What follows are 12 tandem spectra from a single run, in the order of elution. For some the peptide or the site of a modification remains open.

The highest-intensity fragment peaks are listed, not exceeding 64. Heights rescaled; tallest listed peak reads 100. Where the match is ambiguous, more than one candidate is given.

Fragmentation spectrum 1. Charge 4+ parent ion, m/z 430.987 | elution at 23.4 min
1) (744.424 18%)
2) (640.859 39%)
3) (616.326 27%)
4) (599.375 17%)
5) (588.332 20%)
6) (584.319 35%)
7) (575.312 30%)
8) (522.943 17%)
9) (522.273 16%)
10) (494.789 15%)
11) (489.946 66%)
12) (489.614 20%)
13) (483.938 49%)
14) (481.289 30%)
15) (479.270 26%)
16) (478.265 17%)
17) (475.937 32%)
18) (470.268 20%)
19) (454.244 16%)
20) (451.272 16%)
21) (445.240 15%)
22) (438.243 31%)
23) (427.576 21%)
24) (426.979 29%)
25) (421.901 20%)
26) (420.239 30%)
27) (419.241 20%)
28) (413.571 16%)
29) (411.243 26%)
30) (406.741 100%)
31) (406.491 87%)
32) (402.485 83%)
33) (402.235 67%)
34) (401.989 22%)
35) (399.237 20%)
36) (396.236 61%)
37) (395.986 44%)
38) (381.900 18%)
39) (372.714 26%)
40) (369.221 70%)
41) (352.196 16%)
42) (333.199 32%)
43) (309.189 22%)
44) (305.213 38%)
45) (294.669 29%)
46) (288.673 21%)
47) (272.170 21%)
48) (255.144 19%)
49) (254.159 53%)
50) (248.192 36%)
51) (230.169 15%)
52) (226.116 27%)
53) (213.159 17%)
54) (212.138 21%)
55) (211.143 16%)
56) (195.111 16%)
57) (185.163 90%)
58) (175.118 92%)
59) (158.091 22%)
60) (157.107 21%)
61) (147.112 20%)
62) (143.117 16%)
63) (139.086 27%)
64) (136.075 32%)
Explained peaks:
y1-H2O: 157.11
y1-NH3: 158.09
y1: 175.12
y2-H2O: 254.16
y2-NH3: 255.14
y2: 272.17
cleaved tag: 305.21
b7-H2O^2+: 470.27
b7^2+: 479.27
b3: 588.33
b5: 744.42
Proposed peptide: (+304.21)-GEPGVRGPPGPSGPR
Confidence: fairly confident

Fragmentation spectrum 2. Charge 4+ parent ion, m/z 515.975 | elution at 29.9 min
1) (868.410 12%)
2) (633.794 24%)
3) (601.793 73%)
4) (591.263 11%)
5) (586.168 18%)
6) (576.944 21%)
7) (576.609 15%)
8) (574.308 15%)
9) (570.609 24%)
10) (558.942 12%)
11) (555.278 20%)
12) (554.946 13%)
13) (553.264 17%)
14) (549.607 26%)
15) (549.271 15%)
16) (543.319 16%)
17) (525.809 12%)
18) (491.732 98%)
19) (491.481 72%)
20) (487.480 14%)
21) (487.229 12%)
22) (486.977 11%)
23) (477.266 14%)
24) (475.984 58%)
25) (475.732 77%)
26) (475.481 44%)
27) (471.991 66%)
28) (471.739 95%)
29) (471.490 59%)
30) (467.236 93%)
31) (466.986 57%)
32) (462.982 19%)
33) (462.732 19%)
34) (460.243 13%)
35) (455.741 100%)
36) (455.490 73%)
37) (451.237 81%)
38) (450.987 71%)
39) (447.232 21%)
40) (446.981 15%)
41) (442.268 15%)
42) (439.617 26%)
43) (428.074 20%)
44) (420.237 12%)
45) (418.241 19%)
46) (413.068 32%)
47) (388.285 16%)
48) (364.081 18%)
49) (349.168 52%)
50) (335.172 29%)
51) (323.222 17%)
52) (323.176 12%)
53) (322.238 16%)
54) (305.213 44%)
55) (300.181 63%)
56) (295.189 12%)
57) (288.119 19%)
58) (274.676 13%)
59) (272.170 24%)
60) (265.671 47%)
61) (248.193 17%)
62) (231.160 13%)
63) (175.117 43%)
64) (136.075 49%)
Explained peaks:
Imm-Y: 136.08
y1: 175.12
b2-H3PO4^2+: 265.67
y2: 272.17
cleaved tag: 305.21
b3-H3PO4^2+: 349.17
p-H3PO4^4+: 491.48
p-H3PO4^4+ M+1: 491.73
y4-NH3: 574.31
y9^2+: 633.79
y6-NH3: 868.41
Proposed peptide: (+304.21)-S(+79.97)RS(+79.97)PM(+15.99)HYMYRPR
Confidence: leaning
Next best: (+304.21)-S(+79.97)RS(+79.97)PMHYM(+15.99)YRPR - doubtful
The fragments leave the site open.

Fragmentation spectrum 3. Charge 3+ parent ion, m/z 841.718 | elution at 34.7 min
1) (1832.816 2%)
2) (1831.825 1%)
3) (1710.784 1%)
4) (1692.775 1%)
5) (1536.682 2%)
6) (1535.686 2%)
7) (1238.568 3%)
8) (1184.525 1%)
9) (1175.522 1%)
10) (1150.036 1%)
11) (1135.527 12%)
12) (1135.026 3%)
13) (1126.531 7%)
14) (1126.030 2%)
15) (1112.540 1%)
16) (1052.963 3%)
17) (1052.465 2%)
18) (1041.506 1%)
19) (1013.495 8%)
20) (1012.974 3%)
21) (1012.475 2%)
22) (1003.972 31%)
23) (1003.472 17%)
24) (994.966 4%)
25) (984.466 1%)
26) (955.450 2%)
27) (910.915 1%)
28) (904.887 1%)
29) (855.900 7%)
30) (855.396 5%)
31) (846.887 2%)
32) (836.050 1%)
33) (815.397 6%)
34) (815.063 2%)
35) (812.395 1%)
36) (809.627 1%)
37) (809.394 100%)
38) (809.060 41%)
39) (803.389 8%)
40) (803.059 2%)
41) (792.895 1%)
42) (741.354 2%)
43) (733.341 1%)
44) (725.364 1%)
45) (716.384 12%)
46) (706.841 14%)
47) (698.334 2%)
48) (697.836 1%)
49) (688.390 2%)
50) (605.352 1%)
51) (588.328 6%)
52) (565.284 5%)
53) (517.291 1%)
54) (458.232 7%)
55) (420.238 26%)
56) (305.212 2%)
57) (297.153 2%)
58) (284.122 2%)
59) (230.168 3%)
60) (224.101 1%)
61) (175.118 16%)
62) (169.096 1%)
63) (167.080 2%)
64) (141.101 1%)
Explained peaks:
internal-PA-CO: 141.10
internal-PA: 169.10
y1: 175.12
internal-PGE: 284.12
internal-PAQ: 297.15
cleaved tag: 305.21
b1: 420.24
y4: 458.23
b2: 517.29
y11^2+: 565.28
b3: 588.33
a4: 688.39
y14-H2O^2+: 697.84
y14-NH3^2+: 698.33
y14^2+: 706.84
b4: 716.38
y7-NH3: 725.36
y15-H3PO4^2+: 741.35
p-H3PO4^3+: 809.06
p-H3PO4^3+ M+1: 809.39
y8-NH3: 812.40
p-NH3^3+: 836.05
y17-H3PO4^2+: 855.40
y17-H3PO4^2+ M+1: 855.90
b17-H3PO4^2+: 984.47
y20-H3PO4^2+: 1003.47
y20-H3PO4^2+ M+1: 1003.97
b7-H3PO4: 1013.50
y10-NH3: 1041.51
y20^2+: 1052.47
y20^2+ M+1: 1052.96
y11-NH3: 1112.54
b20-H3PO4^2+: 1126.03
Proposed peptide: (+304.21)-DPAQPMS(+79.97)PGEATQSGARPADR
Confidence: fairly confident

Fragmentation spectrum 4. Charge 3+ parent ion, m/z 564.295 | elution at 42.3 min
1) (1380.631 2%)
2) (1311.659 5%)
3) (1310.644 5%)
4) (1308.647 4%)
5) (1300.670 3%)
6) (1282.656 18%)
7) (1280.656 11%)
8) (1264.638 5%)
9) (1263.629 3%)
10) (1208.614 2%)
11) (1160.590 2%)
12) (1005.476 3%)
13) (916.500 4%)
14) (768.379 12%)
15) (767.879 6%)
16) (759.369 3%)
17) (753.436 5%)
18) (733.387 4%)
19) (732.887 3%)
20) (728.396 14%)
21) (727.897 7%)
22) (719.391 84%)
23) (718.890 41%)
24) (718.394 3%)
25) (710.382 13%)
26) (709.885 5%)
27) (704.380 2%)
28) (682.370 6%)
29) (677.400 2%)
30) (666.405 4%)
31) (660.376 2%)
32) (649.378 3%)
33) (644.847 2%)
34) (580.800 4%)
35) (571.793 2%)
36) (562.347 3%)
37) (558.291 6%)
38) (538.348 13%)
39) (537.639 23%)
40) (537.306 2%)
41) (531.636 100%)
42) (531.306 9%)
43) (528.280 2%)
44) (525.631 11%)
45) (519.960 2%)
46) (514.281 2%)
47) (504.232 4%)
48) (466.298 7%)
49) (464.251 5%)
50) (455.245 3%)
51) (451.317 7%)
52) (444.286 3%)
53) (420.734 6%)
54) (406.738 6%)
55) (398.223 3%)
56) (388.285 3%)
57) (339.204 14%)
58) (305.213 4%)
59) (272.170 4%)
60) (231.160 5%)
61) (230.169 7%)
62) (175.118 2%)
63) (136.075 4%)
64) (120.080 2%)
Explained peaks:
Imm-F: 120.08
Imm-Y: 136.08
b1^2+: 231.16
cleaved tag: 305.21
b3-H3PO4^2+: 339.20
b4-H3PO4^2+: 420.73
y1: 451.32
b5-H3PO4^2+: 464.25
b5-H2O^2+: 504.23
b6-H3PO4^2+: 528.28
p-H3PO4^3+: 531.64
y2: 538.35
p-H2O^3+: 558.29
b7-H3PO4^2+: 571.79
y3-NH3: 649.38
y3: 666.41
b3-H3PO4: 677.40
y4: 753.44
y5: 916.50
Proposed peptide: (+304.21)-RFS(+79.97)YSQSK(+304.21)
Confidence: confident

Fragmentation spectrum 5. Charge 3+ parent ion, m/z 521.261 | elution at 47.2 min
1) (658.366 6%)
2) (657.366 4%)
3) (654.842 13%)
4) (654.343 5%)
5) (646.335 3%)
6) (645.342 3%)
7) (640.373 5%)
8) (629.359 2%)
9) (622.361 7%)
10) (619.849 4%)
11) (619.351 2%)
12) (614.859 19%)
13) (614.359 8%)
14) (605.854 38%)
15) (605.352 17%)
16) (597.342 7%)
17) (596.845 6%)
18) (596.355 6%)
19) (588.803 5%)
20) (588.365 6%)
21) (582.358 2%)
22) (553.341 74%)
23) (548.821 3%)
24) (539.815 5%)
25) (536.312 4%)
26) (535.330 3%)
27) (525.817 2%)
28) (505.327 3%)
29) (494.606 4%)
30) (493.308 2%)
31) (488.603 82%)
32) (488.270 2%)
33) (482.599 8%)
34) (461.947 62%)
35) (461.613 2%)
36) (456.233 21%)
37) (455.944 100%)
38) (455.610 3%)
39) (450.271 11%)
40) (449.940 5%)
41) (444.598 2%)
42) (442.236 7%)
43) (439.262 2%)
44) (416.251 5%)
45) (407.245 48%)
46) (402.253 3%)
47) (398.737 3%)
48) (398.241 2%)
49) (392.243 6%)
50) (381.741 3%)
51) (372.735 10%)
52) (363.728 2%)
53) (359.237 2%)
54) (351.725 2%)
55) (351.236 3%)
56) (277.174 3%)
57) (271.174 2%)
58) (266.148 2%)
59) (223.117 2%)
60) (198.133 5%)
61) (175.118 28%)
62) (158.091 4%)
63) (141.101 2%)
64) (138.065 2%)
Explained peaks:
y1-NH3: 158.09
y1: 175.12
internal-PPA: 266.15
y2-NH3: 271.17
y5^2+: 277.17
y3: 359.24
b4-H3PO4^2+: 372.74
b1: 392.24
y4-NH3: 439.26
b5-H3PO4^2+: 456.23
p-H3PO4^3+: 488.60
b2: 505.33
y5-NH3: 536.31
y5: 553.34
b3-H3PO4: 588.37
b8-H3PO4^2+: 588.80
y6-H3PO4: 622.36
b9-H3PO4^2+: 645.34
Proposed peptide: (+304.21)-SLT(+79.97)RS(+79.97)PPAIR
Confidence: fairly confident

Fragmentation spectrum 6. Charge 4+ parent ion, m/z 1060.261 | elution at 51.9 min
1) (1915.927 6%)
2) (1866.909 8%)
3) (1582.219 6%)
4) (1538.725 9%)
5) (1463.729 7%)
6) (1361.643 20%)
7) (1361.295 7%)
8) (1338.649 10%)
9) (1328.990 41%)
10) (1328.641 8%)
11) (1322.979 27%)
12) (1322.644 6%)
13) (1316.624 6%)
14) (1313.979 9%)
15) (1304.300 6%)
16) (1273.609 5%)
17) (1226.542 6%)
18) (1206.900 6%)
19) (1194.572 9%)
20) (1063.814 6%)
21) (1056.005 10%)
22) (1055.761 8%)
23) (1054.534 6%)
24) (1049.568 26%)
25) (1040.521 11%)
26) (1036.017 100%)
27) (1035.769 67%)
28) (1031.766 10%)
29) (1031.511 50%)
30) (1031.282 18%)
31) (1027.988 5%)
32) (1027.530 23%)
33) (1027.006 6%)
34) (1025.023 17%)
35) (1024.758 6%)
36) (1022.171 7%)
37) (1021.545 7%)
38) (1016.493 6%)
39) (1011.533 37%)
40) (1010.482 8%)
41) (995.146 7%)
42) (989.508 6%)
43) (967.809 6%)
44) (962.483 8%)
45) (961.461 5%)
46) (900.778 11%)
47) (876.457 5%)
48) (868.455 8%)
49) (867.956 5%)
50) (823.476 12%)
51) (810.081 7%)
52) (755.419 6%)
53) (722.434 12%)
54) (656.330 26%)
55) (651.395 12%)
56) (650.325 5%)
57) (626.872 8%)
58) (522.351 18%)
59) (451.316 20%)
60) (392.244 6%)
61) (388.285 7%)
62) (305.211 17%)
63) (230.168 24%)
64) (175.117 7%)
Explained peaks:
cleaved tag: 305.21
b1: 392.24
y1: 451.32
y2: 522.35
b6^2+: 626.87
b3: 650.33
y3: 651.40
y4: 722.43
b9-H3PO4^2+: 755.42
y5: 823.48
b16^3+: 900.78
b12^2+: 961.46
b19^3+: 1010.48
p-H3PO4^4+: 1035.77
p-H3PO4^4+ M+1: 1036.02
y7: 1049.57
p-H2O^4+: 1055.76
p-NH3^4+: 1056.01
b20^3+: 1063.81
y16^2+: 1194.57
y9: 1338.65
y11: 1538.73
Proposed peptide: (+304.21)-SEEGK(+304.21)LS(+79.97)TSQDAAC(+57.02)K(+304.21)DAEEC(+57.02)PETAEAK(+304.21)
Confidence: tentative
Next best: (+304.21)-SEEGK(+304.21)LSTS(+79.97)QDAAC(+57.02)K(+304.21)DAEEC(+57.02)PETAEAK(+304.21) - tentative; (+304.21)-SEEGK(+304.21)LST(+79.97)SQDAAC(+57.02)K(+304.21)DAEEC(+57.02)PETAEAK(+304.21) - doubtful
The fragments leave the site open.

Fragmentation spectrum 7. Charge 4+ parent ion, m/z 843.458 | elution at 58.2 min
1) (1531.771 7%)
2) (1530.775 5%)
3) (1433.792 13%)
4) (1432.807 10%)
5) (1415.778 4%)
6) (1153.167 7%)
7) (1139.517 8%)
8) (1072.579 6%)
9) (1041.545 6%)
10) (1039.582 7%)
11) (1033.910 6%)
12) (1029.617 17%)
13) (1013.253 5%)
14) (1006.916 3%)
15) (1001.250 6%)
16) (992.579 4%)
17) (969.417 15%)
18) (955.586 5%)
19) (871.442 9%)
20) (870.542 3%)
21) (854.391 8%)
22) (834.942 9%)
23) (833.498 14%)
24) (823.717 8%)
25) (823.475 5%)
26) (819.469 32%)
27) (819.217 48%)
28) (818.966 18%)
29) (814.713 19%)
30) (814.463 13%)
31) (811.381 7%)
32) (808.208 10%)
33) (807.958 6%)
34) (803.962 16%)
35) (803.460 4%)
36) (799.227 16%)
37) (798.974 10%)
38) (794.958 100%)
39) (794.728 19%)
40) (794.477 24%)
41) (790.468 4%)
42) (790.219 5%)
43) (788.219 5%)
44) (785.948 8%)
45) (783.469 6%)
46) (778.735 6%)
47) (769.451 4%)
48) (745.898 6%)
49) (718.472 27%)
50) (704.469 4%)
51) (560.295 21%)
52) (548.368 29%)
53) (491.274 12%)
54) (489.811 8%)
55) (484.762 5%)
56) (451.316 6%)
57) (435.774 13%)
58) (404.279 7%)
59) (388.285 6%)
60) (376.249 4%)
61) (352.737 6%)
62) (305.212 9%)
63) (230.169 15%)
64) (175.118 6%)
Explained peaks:
y1: 175.12
cleaved tag: 305.21
y3^2+: 352.74
y5-H3PO4^2+: 435.77
y5^2+: 484.76
b4^2+: 489.81
y3: 704.47
p-H3PO4^4+: 818.97
p-H3PO4^4+ M+1: 819.22
p-H3PO4^4+ M+2: 819.47
y5-H3PO4: 870.54
b10^2+: 955.59
b14-H3PO4^2+: 1153.17
Proposed peptide: (+304.21)-SGPK(+304.21)PFSAPK(+304.21)PQTS(+79.97)PS(+79.97)PK(+304.21)R
Confidence: fairly confident

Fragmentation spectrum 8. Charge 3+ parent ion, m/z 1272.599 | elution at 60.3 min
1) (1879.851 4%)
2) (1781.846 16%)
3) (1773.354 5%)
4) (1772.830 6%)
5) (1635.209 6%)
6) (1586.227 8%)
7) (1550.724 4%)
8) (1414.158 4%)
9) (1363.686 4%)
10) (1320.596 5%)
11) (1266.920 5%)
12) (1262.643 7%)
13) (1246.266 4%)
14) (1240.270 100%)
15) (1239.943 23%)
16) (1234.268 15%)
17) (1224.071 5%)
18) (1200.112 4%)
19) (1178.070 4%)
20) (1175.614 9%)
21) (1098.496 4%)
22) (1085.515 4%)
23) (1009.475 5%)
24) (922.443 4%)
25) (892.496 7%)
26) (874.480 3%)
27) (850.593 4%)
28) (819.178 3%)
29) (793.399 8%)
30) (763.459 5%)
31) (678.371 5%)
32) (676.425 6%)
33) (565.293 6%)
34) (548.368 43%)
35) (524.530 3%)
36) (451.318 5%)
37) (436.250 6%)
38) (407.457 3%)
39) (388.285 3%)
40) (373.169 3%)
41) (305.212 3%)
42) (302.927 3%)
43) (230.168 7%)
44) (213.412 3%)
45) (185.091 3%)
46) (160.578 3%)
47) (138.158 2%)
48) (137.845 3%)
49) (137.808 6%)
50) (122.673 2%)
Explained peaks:
internal-SP: 185.09
cleaved tag: 305.21
b1: 436.25
y1: 451.32
y2: 548.37
b2: 565.29
y4: 676.43
b3: 678.37
y5: 763.46
b4: 793.40
y6-H2O: 874.48
y6: 892.50
b5: 922.44
b6: 1009.48
b14^2+: 1098.50
y9: 1175.61
p-H3PO4^3+: 1239.94
y10: 1262.64
p-NH3^3+: 1266.92
b10-H3PO4: 1320.60
y11: 1363.69
Proposed peptide: (+304.21)-MEIDESNAGS(+79.97)SK(+304.21)EEAGETSPADESGAPK(+304.21)
Confidence: leaning
Next best: (+304.21)-MEIDESNAGSS(+79.97)K(+304.21)EEAGETSPADESGAPK(+304.21) - doubtful
The fragments leave the site open.

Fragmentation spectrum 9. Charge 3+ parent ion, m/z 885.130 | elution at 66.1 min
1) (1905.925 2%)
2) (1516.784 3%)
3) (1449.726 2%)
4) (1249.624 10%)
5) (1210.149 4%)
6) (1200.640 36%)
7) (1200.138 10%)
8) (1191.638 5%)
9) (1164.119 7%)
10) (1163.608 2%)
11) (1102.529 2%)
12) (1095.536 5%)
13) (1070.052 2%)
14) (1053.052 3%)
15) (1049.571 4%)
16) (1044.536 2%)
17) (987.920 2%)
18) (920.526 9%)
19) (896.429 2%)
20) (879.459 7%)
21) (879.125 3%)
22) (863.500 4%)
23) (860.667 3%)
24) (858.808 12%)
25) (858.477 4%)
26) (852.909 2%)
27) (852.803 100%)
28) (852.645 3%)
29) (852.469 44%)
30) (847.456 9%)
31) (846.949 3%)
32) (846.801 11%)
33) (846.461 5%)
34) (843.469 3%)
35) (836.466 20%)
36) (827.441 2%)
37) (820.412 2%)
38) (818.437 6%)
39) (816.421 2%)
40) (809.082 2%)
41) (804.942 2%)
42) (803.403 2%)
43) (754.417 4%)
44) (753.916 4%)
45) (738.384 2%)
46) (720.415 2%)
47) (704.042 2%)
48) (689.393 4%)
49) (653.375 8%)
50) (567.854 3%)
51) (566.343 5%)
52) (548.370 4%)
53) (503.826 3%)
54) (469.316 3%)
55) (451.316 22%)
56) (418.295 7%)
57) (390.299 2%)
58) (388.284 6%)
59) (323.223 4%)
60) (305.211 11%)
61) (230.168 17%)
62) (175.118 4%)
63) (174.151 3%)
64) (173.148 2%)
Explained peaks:
cleaved tag: 305.21
a1: 390.30
b1: 418.30
y1: 451.32
b3^2+: 469.32
b4-H3PO4^2+: 503.83
y2: 566.34
b5-H3PO4^2+: 567.85
y3: 653.38
b8-H3PO4^2+: 689.39
b8^2+: 738.38
b9-H3PO4^2+: 753.92
b9-H3PO4^2+ M+1: 754.42
b10-H3PO4^2+: 818.44
b11-H3PO4^2+: 846.95
p-H3PO4^3+: 852.47
p-H3PO4^3+ M+1: 852.80
p-H2O^3+: 879.13
p-NH3^3+: 879.46
y6: 920.53
y7: 1049.57
b15-H3PO4^2+: 1053.05
Proposed peptide: (+304.21)-LSK(+304.21)S(+79.97)QGGEEEGPLSDK(+304.21)
Confidence: fairly confident
Next best: (+304.21)-LS(+79.97)K(+304.21)SQGGEEEGPLSDK(+304.21) - doubtful
The fragments leave the site open.

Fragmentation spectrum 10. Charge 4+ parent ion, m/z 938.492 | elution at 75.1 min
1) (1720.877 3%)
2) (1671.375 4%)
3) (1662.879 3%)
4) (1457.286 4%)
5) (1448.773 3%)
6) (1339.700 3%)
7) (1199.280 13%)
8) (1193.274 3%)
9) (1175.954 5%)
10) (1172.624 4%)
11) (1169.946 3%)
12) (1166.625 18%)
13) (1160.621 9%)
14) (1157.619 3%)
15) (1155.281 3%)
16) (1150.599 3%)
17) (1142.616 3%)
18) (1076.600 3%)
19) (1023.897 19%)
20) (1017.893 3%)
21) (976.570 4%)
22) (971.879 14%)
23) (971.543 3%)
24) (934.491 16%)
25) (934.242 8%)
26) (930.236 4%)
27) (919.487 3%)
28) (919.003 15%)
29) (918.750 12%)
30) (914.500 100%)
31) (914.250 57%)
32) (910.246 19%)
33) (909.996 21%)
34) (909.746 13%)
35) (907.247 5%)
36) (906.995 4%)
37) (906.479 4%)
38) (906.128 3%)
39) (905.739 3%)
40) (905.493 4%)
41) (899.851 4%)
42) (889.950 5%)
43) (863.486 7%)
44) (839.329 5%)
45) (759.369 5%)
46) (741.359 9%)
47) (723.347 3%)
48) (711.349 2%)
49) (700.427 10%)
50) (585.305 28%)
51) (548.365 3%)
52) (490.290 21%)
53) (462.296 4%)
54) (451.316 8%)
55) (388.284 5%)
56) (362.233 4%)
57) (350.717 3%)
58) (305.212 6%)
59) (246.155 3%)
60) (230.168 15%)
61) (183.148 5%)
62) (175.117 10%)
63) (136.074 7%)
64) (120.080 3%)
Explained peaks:
Imm-F: 120.08
Imm-Y: 136.07
y1: 175.12
y2: 246.16
cleaved tag: 305.21
b1: 362.23
a2: 462.30
b2: 490.29
y5: 585.31
b4: 700.43
y7-H3PO4: 741.36
y7: 839.33
b5: 863.49
p-NH3^4+: 934.24
p-NH3^4+ M+1: 934.49
b17^3+: 971.54
b6: 976.57
Proposed peptide: (+304.21)-GQPIYIQFSNHK(+304.21)ELK(+304.21)TDSS(+79.97)PNQAR
Confidence: tentative
Next best: (+304.21)-GQPIYIQFSNHK(+304.21)ELK(+304.21)TDS(+79.97)SPNQAR - doubtful; (+304.21)-GQPIYIQFS(+79.97)NHK(+304.21)ELK(+304.21)TDSSPNQAR - doubtful; (+304.21)-GQPIYIQFSNHK(+304.21)ELK(+304.21)T(+79.97)DSSPNQAR - doubtful
The fragments leave the site open.

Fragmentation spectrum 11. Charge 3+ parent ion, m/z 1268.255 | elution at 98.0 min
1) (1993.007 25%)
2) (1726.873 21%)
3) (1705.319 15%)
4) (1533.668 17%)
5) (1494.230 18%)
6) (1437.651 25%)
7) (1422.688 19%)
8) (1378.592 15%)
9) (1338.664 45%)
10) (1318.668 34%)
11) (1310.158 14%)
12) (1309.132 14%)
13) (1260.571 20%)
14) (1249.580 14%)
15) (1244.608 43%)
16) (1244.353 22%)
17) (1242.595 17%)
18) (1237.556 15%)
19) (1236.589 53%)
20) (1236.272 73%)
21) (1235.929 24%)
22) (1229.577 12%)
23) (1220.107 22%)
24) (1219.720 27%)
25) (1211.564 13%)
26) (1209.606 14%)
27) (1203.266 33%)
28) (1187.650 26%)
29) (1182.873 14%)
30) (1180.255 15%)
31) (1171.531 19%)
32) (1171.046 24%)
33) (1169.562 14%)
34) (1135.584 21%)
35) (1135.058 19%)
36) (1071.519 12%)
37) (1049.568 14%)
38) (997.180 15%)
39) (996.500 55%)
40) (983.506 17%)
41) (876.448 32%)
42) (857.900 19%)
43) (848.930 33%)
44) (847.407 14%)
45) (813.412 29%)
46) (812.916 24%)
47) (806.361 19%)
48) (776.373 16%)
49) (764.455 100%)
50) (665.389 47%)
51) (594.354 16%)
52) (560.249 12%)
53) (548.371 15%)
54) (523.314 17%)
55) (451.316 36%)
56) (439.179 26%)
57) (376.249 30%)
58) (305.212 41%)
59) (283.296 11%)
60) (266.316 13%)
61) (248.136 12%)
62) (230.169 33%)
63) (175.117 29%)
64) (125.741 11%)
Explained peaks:
y1: 175.12
cleaved tag: 305.21
b1: 376.25
internal-PPED: 439.18
b2: 523.31
b3: 594.35
b4: 665.39
b5: 764.46
b13^2+: 812.92
b13^2+ M+1: 813.41
y7: 876.45
b17^2+: 996.50
b20-H3PO4^2+: 1135.06
y23-H3PO4^2+: 1211.56
y13-H3PO4: 1338.66
Proposed peptide: (+304.21)-AFAAVPTSHPPEDAPAQPPT(+79.97)PGPAAS(+79.97)PEQLSFR
Confidence: leaning
Next best: (+304.21)-AFAAVPTS(+79.97)HPPEDAPAQPPTPGPAAS(+79.97)PEQLSFR - doubtful
The fragments leave the site open.

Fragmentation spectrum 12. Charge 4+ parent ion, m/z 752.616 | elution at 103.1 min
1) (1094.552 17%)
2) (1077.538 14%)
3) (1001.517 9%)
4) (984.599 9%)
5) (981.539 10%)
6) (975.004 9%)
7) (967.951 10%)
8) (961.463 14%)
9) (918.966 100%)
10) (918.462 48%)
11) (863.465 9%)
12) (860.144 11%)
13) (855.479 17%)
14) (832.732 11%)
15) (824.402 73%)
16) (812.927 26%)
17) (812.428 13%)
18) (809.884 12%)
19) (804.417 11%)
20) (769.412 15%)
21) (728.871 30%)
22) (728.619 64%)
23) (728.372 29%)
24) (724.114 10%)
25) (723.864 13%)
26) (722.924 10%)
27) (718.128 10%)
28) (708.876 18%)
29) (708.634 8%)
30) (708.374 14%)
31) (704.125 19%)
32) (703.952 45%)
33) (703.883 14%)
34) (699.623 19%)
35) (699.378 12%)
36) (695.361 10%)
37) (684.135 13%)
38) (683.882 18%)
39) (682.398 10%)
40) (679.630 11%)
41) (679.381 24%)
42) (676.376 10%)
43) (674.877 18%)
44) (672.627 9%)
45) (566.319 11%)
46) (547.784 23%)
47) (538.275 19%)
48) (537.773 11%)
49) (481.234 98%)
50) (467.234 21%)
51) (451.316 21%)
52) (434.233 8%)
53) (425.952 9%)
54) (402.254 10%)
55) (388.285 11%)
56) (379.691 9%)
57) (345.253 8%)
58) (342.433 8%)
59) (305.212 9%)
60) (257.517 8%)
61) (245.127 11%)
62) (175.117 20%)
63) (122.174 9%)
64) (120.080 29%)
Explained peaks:
Imm-F: 120.08
y1: 175.12
cleaved tag: 305.21
y7^2+: 379.69
y3: 402.25
b5^2+: 481.23
b6^2+: 537.77
y11-H3PO4^2+: 547.78
b2: 566.32
b3: 695.36
y16-H3PO4^2+: 812.43
b4: 824.40
y18-H3PO4^2+: 918.46
y18-H3PO4^2+ M+1: 918.97
b5: 961.46
y19-H3PO4^2+: 975.00
y11-H3PO4: 1094.55
Proposed peptide: (+304.21)-FNEEHIPDSPFVVPVAS(+79.97)PSGDARR
Confidence: leaning
Next best: (+304.21)-FNEEHIPDSPFVVPVASPS(+79.97)GDARR - doubtful
The fragments leave the site open.

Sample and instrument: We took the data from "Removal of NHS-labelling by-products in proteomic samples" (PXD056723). The study's record names Homo sapiens and Bos taurus. The study develops a post-labelling treatment to reverse over-labelling of serine, threonine and tyrosine residues by NHS-ester isobaric (TMT) reagents, aiming to improve identification and quantitation. A BSA/casein digest was treated with methanol, ammonium hydroxide, hydroxylamine or methylamine, and TMTpro-labelled Expi293 human cell peptides were quenched with Tris, hydroxylamine or methylamine, then pooled and phospho-enriched to test compatibility with phosphopeptides. Sample details: strain: Expi293; material: cell line tryptic peptides; treatment: pooled quench conditions; extract: phosphopeptide enriched (Zr IMAC); pooled channels: Tris, hydroxylamine, methylamine quench. Proteolysis: trypsin. Data were collected with HCD fragmentation on Orbitrap Ascend.